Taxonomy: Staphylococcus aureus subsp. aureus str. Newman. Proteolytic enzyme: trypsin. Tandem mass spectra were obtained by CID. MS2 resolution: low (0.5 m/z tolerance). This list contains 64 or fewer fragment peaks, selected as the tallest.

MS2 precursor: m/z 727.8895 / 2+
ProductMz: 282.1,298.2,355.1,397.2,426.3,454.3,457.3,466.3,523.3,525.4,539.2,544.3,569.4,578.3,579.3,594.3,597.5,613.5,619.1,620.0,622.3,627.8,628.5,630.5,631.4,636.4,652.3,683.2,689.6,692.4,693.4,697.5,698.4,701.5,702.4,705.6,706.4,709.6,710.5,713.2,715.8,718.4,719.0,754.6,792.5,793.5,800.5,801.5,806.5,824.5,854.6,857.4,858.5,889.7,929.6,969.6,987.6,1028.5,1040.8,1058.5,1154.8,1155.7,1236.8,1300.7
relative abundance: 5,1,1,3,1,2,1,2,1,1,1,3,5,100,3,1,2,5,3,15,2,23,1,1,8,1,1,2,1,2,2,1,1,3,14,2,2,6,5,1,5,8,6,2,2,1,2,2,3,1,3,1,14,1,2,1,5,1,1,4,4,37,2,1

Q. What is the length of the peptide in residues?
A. Length: 14 residues.

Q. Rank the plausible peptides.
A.
1) ISVPAEGVASFNQK(+8.01): 0.99

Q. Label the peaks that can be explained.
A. y11++ (578.3), y11 (1155.7), y12++ (627.8), y8 (858.5), y6 (702.4), y5 (631.4), prec-H2O++ (719.0), y9 (987.6), y5-H2O (613.5), b3-H2O (282.1), y4 (544.3), b9-H2O (806.5), y12-H2O (1236.8), y7 (801.5), b13 (1300.7)

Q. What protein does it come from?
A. Isochorismatase family protein (NWMN_1856, A0A0H3K9A7), residues 152 to 165.

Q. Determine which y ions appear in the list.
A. y4, y5, y6, y7, y8, y9, y11 and y12.

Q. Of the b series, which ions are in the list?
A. b13.

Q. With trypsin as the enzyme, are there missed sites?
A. It has none.